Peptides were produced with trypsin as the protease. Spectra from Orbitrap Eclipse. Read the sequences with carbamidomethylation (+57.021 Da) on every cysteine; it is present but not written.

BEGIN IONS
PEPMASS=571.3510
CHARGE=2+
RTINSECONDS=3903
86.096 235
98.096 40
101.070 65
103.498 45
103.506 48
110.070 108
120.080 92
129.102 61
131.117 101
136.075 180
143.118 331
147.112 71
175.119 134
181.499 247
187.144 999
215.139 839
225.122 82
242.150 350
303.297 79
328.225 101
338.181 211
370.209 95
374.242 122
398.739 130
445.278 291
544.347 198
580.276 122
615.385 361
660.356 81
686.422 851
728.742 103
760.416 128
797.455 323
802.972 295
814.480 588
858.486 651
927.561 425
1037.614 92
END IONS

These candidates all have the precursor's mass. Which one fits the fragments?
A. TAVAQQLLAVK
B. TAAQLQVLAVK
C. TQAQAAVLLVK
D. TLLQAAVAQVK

D, peptide TLLQAAVAQVK. b and y ions matched to peaks: 1 for A, 1 for B, 1 for C and 10 for D.

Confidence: 99%
Ions assigned:
mz,ion
86.096,imm. L/I
101.070,imm. Q
129.102,y1-H2O
147.112,y1
187.144,a2
215.139,b2
242.150,LQ internal
328.225,b3
370.209,QAAV internal
374.242,y3
445.278,y4
544.347,y5
615.385,y6
686.422,y7
797.455,y8-NH3
814.480,y8
927.561,y9